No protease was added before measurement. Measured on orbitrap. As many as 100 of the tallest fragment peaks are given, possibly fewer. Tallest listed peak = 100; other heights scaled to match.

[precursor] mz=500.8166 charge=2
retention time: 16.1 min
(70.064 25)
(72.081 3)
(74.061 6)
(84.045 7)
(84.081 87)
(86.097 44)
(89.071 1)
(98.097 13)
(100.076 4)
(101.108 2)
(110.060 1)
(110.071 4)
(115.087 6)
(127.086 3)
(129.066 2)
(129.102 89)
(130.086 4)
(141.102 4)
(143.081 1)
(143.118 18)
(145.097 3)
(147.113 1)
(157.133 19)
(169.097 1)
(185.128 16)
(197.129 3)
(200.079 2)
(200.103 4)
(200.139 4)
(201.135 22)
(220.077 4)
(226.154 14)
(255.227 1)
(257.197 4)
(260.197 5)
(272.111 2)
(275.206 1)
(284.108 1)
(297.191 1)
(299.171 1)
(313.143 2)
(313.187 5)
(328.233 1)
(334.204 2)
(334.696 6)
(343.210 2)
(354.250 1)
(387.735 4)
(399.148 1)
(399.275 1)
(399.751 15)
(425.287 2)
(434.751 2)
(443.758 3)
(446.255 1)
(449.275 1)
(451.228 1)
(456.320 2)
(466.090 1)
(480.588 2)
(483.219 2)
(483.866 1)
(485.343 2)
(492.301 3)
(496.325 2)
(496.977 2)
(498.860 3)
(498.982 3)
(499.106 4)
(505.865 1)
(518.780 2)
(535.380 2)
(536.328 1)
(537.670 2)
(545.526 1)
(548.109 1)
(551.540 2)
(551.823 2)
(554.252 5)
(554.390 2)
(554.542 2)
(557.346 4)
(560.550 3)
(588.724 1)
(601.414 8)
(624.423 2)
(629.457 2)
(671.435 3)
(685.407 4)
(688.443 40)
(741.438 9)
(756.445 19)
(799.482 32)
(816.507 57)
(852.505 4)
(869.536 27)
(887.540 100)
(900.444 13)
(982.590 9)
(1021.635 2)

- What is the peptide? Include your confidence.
  IAQSGRKKL
Reliability: confident

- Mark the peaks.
  84.045 Imm-Q-NH3 | 84.081 Imm-K-NH3 | 86.097 Imm-L/I | 101.108 Imm-K | 157.133 a2 | 185.128 b2 | 200.103 int(AQ) | 257.197 int(KK) | 260.197 y2 | 313.187 b3 | 399.751 y7-H2O++ | 492.301 parent-NH3++ | 601.414 y5 | 688.443 y6 | 741.438 b7 | 799.482 y7-NH3 | 816.507 y7 | 852.505 b8-NH3 | 869.536 b8 | 887.540 y8

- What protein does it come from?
  Contactin-associated protein 1 (CNTNAP1, P78357), residues 423 to 431.

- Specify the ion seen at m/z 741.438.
  For m/z 741.438, the assignment is b7: the first 7 residues (IAQSGRK), charge 1+.

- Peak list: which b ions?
  b2, b3, b7 and b8.

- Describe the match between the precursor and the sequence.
  Taking 500.8167 as the calculated m/z, the error equals -0.3 ppm.